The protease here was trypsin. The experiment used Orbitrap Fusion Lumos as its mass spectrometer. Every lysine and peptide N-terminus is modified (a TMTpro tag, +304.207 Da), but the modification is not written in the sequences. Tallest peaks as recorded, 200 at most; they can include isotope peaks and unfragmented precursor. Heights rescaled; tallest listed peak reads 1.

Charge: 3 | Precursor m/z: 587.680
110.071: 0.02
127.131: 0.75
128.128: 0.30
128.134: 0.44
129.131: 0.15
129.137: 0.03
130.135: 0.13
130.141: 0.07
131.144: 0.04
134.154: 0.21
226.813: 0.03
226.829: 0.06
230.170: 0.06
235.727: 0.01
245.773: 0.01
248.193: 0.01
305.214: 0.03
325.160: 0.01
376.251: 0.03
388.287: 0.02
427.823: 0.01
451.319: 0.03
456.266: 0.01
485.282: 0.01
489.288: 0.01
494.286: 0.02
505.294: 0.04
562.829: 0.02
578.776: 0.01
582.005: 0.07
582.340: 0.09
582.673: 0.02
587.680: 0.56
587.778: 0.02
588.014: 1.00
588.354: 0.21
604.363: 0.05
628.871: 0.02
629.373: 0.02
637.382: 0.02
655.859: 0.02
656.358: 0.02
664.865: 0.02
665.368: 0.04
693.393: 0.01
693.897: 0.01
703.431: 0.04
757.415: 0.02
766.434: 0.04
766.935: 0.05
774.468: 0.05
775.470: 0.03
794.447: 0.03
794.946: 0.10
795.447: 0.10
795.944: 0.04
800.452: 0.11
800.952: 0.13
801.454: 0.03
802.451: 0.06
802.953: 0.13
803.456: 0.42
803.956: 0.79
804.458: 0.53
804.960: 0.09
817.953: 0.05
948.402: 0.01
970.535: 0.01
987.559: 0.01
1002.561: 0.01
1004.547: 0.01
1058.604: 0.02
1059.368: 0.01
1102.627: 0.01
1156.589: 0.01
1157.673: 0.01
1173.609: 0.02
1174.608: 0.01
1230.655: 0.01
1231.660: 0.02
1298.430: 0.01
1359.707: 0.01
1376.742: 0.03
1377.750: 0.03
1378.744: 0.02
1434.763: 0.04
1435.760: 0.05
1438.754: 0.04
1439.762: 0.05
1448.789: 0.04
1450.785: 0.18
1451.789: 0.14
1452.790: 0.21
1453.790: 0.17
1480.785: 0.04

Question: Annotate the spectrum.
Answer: 451.319 (y1+ +K), 637.382 (y3+ +GE), 987.559 (y6+ +HGR), 494.286 (y6++), 1058.604 (y7+ +A), 1157.673 (y8+ +V), 628.871 (y9++ +V), 693.393 (y10++ +E), 376.251 (b1+ +A), 505.294 (b2+ +E), 604.363 (b3+ +V), 703.431 (b4+ +V), 774.468 (b5+ +A), 456.266 (b6++ +H), 562.829 (b8++ +GR), 655.859 (b10++ +GE), 775.470 (y4-H2O+), 970.535 (y6-NH3+), 485.282 (y6-H2O++), 582.340 (b9-H2O++), 582.005 (prec-NH3+++), 587.680 (prec+++), 110.071 (immonium H), 305.214 (intact tag), 127.131 (tag reporter), 128.128 (tag reporter), 128.134 (tag reporter), 129.131 (tag reporter), 129.137 (tag reporter), 130.135 (tag reporter), 130.141 (tag reporter), 131.144 (tag reporter), 134.154 (tag reporter), 588.014 (prec+++ isotope), 588.354 (prec+++ 2nd isotope), 629.373 (y9++ isotope), 656.358 (b10++ isotope), 693.897 (y10++ isotope)

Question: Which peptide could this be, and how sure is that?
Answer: AEVVAHGRGEK (firm)

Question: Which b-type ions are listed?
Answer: b1, b2, b3, b4, b5, b6, b8 and b10.

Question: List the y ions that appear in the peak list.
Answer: y1, y3, y6, y7, y8, y9 and y10.